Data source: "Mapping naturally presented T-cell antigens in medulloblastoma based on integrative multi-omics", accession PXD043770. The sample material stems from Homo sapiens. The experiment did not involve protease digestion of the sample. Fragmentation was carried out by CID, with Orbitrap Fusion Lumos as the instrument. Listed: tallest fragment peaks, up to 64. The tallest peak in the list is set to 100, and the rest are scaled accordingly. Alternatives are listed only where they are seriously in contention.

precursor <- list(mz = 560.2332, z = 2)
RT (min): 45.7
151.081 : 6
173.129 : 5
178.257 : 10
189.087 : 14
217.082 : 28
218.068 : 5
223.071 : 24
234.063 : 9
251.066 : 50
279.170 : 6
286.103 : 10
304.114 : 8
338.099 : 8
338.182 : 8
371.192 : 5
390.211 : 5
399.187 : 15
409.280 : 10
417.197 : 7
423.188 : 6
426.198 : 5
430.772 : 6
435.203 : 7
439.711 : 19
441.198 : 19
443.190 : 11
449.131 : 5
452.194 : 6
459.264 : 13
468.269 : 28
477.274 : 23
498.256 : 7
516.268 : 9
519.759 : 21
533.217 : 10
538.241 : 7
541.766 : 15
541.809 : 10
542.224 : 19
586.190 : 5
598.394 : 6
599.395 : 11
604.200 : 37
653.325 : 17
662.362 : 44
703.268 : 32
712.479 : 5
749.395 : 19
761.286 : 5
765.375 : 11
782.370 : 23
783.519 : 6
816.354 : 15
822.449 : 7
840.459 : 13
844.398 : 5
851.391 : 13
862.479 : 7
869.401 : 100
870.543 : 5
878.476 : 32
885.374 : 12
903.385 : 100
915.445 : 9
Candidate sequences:
  LWLCHESCE, 0.65
  TDSLGDSGSHSG, 0.05
  none of these, 0.30
Assigned peaks for the leading candidate:
* 251.066 = y2
* 338.099 = y3
* 426.198 = b7-H2O^2
* 435.203 = b7^2
* 449.131 = y4-H2O
* 498.256 = b4-H2O
* 516.268 = b4
* 586.190 = y5-H2O
* 604.200 = y5
* 653.325 = b5
* 782.370 = b6
* 851.391 = b7-H2O
* 869.401 = b7